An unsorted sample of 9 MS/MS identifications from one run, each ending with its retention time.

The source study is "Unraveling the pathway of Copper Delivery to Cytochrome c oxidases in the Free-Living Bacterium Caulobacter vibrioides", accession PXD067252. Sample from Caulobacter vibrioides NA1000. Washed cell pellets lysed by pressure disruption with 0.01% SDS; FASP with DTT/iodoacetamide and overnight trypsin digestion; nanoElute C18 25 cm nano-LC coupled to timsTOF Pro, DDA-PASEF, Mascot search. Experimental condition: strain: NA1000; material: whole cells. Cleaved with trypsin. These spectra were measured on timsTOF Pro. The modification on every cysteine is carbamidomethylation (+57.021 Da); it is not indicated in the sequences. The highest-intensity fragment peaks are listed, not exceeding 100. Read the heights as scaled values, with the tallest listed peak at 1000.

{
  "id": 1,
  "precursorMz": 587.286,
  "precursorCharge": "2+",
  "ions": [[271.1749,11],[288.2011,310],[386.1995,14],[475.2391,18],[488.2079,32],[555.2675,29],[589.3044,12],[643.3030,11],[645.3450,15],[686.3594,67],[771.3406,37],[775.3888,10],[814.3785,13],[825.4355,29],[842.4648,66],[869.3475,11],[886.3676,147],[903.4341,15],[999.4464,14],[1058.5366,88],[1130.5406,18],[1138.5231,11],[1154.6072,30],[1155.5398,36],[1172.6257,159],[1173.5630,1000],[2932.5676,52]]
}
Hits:
1. DTDRPWDLR - 99%
Marked peaks:
288.2011,y2+ +LR
589.3044,y4+ +WD
686.3594,y5+ +P
842.4648,y6+ +R
1058.5366,y8+ +TD
488.2079,b4+
771.3406,b6+ +PW
886.3676,b7+ +D
999.4464,b8+ +L
271.1749,y2-NH3+
386.1995,y3-NH3+
825.4355,y6-NH3+
869.3475,b7-NH3+
1173.5630,precursor+
555.2675,internal DRPW
Retention time: 29.0 min

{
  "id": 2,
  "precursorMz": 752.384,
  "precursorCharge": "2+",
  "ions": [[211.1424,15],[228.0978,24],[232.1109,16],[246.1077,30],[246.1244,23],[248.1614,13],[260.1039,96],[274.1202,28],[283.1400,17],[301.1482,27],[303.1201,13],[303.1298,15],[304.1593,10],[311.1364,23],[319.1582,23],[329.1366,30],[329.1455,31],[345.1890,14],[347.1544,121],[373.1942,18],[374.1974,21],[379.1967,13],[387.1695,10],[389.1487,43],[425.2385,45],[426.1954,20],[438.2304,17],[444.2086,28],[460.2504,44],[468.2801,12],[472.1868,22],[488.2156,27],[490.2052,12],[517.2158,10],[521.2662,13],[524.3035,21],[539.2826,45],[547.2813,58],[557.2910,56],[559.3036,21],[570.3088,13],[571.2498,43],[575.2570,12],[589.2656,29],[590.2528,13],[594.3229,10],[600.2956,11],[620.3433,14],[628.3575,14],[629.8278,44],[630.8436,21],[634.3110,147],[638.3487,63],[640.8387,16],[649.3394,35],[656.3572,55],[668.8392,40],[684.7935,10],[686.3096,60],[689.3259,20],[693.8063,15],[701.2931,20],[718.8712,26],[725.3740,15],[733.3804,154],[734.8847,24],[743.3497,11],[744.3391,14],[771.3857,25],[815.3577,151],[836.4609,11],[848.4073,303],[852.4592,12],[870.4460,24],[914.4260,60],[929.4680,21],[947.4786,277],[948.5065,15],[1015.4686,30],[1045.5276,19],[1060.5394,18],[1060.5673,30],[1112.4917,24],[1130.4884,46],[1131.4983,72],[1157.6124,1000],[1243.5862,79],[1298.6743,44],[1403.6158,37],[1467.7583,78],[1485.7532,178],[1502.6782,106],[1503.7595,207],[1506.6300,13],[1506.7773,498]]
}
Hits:
1. TSGTPLVDVSSGVER - 99%
Marked peaks:
304.1593,y2+ +ER
460.2504,y4+ +GV
547.2813,y5+ +S
634.3110,y6+ +S
733.3804,y7+ +V
848.4073,y8+ +D
947.4786,y9+ +V
1060.5673,y10+ +L
1157.6124,y11+ +P
629.8278,y12++ +T
246.1077,b3+ +TSG
347.1544,b4+ +T
444.2086,b5+ +P
557.2910,b6+ +L
656.3572,b7+ +V
771.3857,b8+ +D
870.4460,b9+ +V
929.4680,y9-H2O+
570.3088,y11-H2O++
649.3394,y13-H2O++
228.0978,b3-H2O+
329.1455,b4-H2O+
426.1954,b5-H2O+
539.2826,b6-H2O+
638.3487,b7-H2O+
319.1582,a4+
1503.7595,precursor+
211.1424,internal PL
425.2385,internal PLVD
524.3035,internal PLVDV
Further peaks fit a co-eluting peptide: VCIDTVESGYMTK [z=2] - y2+ 248.1614, b2+ 260.1039, y3+ 379.1967, b4+ 488.2156, b5+ 589.2656, y7+ 815.3577, y8+ 914.4260, y9+ 1015.4686, y11+ 1243.5862, y12+ 1403.6158
Retention time: 31.8 min

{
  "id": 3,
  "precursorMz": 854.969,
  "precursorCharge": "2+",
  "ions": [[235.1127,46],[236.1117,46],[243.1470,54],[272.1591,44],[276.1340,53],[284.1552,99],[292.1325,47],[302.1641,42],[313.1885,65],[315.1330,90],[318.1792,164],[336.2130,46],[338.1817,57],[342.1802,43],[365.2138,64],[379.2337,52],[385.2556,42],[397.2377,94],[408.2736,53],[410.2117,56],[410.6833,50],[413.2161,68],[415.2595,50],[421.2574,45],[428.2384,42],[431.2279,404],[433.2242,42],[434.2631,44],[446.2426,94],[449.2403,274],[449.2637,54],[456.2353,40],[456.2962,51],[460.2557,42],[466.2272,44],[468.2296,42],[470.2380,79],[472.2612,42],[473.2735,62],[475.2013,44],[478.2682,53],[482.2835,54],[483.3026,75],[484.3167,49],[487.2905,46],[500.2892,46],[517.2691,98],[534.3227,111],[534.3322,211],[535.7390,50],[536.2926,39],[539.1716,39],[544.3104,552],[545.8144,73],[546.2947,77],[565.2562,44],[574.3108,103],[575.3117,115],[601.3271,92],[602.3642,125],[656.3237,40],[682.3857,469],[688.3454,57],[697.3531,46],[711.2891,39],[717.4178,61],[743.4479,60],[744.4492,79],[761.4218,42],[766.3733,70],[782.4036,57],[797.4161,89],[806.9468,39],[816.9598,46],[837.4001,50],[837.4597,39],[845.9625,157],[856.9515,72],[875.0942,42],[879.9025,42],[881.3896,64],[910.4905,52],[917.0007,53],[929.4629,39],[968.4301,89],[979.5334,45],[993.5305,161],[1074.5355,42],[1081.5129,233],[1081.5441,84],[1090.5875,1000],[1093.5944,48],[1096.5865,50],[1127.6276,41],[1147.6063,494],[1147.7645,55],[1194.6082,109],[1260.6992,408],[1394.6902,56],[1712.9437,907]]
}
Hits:
1. FSLTIGPPVDPEALPR - 99%
Marked peaks:
385.2556,y3+ +LPR
456.2962,y4+ +A
682.3857,y6+ +PE
797.4161,y7+ +D
993.5305,y9+ +PV
1090.5875,y10+ +P
1147.6063,y11+ +G
574.3108,y11++
1260.6992,y12+ +I
449.2403,b4+
431.2279,b4-H2O+
544.3104,b5-H2O+
601.3271,b6-H2O+
845.9625,precursor-H2O++
272.1591,internal TIG
Further peaks fit a co-eluting peptide: FGLAAGLISDDEALYR [z=2] - b3+ 318.1792, y2+ 338.1817, b5+ 460.2557, b8+ 743.4479, y6+ 766.3733, y8+ 968.4301, y9+ 1081.5129, y10+ 1194.6082
Retention time: 43.7 min

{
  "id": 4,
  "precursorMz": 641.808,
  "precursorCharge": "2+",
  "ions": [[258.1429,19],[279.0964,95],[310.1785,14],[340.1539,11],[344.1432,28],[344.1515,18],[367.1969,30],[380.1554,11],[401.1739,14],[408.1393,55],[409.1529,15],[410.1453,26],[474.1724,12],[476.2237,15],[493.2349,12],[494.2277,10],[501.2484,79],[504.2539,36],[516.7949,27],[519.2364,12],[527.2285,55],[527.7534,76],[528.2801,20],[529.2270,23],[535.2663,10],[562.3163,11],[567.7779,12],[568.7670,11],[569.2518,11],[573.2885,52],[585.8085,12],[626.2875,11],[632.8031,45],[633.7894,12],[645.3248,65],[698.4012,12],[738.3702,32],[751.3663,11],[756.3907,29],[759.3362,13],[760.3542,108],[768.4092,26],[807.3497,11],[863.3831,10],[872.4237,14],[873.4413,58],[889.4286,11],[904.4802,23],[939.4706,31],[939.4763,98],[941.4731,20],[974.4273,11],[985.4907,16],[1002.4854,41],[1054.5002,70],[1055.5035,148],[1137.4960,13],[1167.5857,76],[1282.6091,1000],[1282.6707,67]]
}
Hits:
1. DLDGNKLCGYK - 99%
Marked peaks:
310.1785,y2+ +YK
367.1969,y3+ +G
527.2285,y4+ +C
768.4092,y6+ +KL
939.4706,y8+ +GN
1054.5002,y9+ +D
527.7534,y9++
1167.5857,y10+ +L
344.1432,b3+ +DLD
401.1739,b4+ +G
756.3907,b7+ +NKL
519.2364,y9-NH3++
626.2875,b6-NH3+
738.3702,b7-H2O+
632.8031,precursor-H2O++
1282.6091,precursor+
Retention time: 22.3 min

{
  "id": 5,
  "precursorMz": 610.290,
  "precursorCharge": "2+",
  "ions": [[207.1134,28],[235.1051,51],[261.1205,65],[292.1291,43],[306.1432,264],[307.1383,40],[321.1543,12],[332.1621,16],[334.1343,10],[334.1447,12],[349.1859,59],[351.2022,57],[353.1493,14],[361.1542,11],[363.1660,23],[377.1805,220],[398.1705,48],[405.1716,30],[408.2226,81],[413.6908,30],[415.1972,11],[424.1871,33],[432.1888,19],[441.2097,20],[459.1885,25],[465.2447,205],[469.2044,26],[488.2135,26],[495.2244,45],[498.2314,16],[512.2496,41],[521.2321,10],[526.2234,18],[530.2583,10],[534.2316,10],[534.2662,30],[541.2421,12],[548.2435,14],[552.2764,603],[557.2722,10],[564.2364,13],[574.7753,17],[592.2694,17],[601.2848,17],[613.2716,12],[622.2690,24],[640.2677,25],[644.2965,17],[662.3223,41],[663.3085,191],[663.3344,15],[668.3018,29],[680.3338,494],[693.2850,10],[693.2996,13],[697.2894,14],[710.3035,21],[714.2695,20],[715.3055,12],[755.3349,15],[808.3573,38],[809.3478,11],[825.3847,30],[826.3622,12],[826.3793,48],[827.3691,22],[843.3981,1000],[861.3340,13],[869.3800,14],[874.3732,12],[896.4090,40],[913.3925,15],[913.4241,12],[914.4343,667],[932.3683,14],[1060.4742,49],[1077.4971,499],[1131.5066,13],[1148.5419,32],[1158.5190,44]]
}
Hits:
1. AAYAYQSGGFGK - 99%
Marked peaks:
351.2022,y3+ +FGK
408.2226,y4+ +G
465.2447,y5+ +G
552.2764,y6+ +S
680.3338,y7+ +Q
843.3981,y8+ +Y
914.4343,y9+ +A
1077.4971,y10+ +Y
1148.5419,y11+ +A
574.7753,y11++
306.1432,b3+ +AAY
377.1805,b4+ +A
668.3018,b6+ +YQ
755.3349,b7+ +S
869.3800,b9+ +GG
534.2662,y6-H2O+
662.3223,y7-H2O+
663.3085,y7-NH3+
825.3847,y8-H2O+
413.6908,y8-NH3++
1060.4742,y10-NH3+
1131.5066,y11-NH3+
349.1859,a4+
601.2848,precursor-H2O++
207.1134,internal AY-CO
235.1051,internal AY
292.1291,internal YQ
363.1660,internal AYQ
398.1705,internal YAY
469.2044,internal AYAY
Retention time: 24.1 min

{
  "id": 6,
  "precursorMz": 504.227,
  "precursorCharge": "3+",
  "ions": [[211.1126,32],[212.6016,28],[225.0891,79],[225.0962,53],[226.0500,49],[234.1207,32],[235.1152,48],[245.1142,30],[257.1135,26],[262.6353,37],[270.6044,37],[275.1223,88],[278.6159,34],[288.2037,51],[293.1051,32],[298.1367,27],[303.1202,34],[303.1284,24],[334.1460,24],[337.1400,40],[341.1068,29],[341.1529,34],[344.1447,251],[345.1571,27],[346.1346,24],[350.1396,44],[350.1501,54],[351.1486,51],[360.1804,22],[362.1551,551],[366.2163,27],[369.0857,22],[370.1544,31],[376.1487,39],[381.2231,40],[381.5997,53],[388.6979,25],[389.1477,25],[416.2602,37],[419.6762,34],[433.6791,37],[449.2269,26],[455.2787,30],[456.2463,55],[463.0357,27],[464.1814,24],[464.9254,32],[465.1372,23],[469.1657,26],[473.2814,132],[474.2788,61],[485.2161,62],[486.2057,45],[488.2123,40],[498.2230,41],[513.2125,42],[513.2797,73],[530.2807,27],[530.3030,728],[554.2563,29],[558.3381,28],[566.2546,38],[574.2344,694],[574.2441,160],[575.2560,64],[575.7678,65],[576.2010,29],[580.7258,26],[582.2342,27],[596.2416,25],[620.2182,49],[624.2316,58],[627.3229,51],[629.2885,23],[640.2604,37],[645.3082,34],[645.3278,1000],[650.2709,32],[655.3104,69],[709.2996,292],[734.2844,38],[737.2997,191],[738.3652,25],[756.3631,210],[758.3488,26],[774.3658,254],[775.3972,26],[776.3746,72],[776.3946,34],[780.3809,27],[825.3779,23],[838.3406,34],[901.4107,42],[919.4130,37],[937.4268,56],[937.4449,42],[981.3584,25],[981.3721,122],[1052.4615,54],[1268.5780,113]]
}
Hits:
1. SHHPDYEDGGQLR - 99%
Marked peaks:
288.2037,y2+ +LR
416.2602,y3+ +Q
473.2814,y4+ +G
530.3030,y5+ +G
645.3278,y6+ +D
774.3658,y7+ +E
937.4449,y8+ +Y
1052.4615,y9+ +D
575.2560,y10++ +P
225.0962,b2+ +SH
362.1551,b3+ +H
574.2344,b5+ +PD
737.2997,b6+ +Y
433.6791,b7++ +E
981.3721,b8+ +D
513.2797,y5-NH3+
627.3229,y6-H2O+
756.3631,y7-H2O+
919.4130,y8-H2O+
566.2546,y10-H2O++
1268.5780,y11-H2O+
344.1447,b3-H2O+
278.6159,b5-H2O++
709.2996,a6+
498.2230,precursor-H2O+++
275.1223,internal HH
376.1487,internal PDY
620.2182,internal PDYED
Retention time: 16.3 min

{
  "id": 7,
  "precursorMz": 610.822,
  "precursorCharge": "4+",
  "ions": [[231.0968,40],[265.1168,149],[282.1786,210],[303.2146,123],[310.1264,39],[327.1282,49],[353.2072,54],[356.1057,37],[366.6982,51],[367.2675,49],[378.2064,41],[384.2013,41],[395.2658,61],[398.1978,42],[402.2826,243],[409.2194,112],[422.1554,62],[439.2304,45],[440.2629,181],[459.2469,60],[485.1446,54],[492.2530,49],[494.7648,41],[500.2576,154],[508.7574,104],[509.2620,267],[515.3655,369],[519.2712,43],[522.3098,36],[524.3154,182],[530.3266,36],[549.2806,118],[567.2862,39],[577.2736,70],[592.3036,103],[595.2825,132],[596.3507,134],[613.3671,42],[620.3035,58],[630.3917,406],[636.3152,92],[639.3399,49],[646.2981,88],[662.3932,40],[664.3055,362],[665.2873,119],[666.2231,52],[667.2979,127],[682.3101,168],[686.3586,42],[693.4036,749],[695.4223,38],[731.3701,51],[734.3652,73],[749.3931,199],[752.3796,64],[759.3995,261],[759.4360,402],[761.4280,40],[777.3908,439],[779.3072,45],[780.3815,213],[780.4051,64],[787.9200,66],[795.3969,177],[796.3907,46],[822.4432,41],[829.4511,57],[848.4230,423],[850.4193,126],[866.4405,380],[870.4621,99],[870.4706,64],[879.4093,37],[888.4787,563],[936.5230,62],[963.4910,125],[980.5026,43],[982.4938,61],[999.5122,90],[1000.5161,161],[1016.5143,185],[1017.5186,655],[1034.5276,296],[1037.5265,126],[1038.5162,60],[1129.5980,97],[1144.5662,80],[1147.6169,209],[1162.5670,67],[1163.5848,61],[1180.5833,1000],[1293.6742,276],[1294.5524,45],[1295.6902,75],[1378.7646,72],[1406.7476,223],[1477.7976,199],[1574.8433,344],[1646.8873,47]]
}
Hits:
1. ENTLHSIAPALIYEEEDLVKR - 99%
Marked peaks:
303.2146,y2+ +KR
402.2826,y3+ +V
515.3655,y4+ +L
630.3917,y5+ +D
759.4360,y6+ +E
888.4787,y7+ +E
1017.5186,y8+ +E
509.2620,y8++
1180.5833,y9+ +Y
1293.6742,y10+ +I
1406.7476,y11+ +L
1477.7976,y12+ +A
1574.8433,y13+ +P
787.9200,y13++
595.2825,b5+
682.3101,b6+ +S
795.3969,b7+ +I
398.1978,b7++
866.4405,b8+ +A
963.4910,b9+ +P
1034.5276,b10+ +A
1147.6169,b11+ +L
613.3671,y5-NH3+
870.4706,y7-H2O+
999.5122,y8-H2O+
500.2576,y8-H2O++
1162.5670,y9-H2O+
327.1282,b3-H2O+
577.2736,b5-H2O+
664.3055,b6-H2O+
665.2873,b6-NH3+
777.3908,b7-H2O+
848.4230,b8-H2O+
1016.5143,b10-H2O+
508.7574,b10-H2O++
1129.5980,b11-H2O+
567.2862,a5+
282.1786,internal IAP
395.2658,internal PALI
409.2194,internal HSIA
422.1554,internal YEE
439.2304,internal TLHS
Further peaks fit a co-eluting peptide: HNGGMGLLLSGVPGVPPAR [z=3] - y4+ 440.2629, y6+ 596.3507, b7+ 667.2979, y7+ 693.4036, b8+ 780.3815, y10+ 936.5230, b10+ 980.5026
Retention time: 40.0 min

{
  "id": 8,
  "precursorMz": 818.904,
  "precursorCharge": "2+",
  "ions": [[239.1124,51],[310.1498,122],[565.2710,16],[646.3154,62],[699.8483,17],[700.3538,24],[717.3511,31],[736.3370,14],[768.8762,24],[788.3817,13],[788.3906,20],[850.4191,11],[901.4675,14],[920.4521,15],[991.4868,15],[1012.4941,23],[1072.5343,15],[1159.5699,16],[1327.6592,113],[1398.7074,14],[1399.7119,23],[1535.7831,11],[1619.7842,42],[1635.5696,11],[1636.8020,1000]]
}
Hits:
1. THAPASGNLAAPSSAER - 99%
Marked peaks:
646.3154,y6+
717.3511,y7+ +A
788.3906,y8+ +A
901.4675,y9+ +L
1072.5343,y11+ +GN
1159.5699,y12+ +S
1327.6592,y14+ +PA
1398.7074,y15+ +A
699.8483,y15++
239.1124,b2+ +TH
310.1498,b3+ +A
565.2710,b6+ +PAS
736.3370,b8+ +GN
920.4521,b10+ +LA
991.4868,b11+ +A
1636.8020,precursor+
700.3538,y15++ iso1
1399.7119,y15+ iso1
Retention time: 18.6 min

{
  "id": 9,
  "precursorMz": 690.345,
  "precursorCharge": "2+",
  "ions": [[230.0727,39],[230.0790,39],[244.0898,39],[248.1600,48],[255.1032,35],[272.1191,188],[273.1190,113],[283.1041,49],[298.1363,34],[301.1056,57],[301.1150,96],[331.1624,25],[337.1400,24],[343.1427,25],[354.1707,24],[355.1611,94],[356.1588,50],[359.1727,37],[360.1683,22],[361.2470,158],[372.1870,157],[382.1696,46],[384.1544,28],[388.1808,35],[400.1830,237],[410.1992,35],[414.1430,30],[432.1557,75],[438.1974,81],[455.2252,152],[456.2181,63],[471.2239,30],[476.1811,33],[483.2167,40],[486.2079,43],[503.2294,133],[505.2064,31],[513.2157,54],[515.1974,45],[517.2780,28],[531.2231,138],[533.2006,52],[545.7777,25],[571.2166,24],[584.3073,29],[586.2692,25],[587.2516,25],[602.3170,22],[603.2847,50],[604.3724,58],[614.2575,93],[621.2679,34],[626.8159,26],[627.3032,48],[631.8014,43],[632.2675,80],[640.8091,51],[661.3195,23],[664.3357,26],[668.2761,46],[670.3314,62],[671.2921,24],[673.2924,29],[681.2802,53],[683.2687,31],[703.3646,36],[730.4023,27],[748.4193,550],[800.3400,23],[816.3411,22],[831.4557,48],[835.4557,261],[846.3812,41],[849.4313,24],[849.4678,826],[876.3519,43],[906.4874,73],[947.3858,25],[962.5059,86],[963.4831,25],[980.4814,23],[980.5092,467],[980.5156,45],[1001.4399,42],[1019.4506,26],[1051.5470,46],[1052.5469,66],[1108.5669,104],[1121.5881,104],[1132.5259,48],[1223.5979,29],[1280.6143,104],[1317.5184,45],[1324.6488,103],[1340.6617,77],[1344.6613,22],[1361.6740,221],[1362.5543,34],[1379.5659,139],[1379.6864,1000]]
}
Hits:
1. VGDGAMTGSGSVITK - 99%
Marked peaks:
248.1600,y2+ +TK
361.2470,y3+ +I
604.3724,y6+ +GSV
748.4193,y8+ +GS
849.4678,y9+ +T
980.5092,y10+ +M
1051.5470,y11+ +A
1108.5669,y12+ +G
1223.5979,y13+ +D
1280.6143,y14+ +G
640.8091,y14++
400.1830,b5+
531.2231,b6+ +M
632.2675,b7+ +T
1019.4506,b12+
1132.5259,b13+ +I
730.4023,y8-H2O+
831.4557,y9-H2O+
962.5059,y10-H2O+
963.4831,y10-NH3+
517.2780,y11-H2O++
545.7777,y12-H2O++
631.8014,y14-H2O++
382.1696,b5-H2O+
513.2157,b6-H2O+
614.2575,b7-H2O+
671.2921,b8-H2O+
1001.4399,b12-H2O+
372.1870,a5+
503.2294,a6+
1379.6864,precursor+
230.0790,internal GDG
301.1150,internal GDGA
331.1624,internal SGSV
Retention time: 24.5 min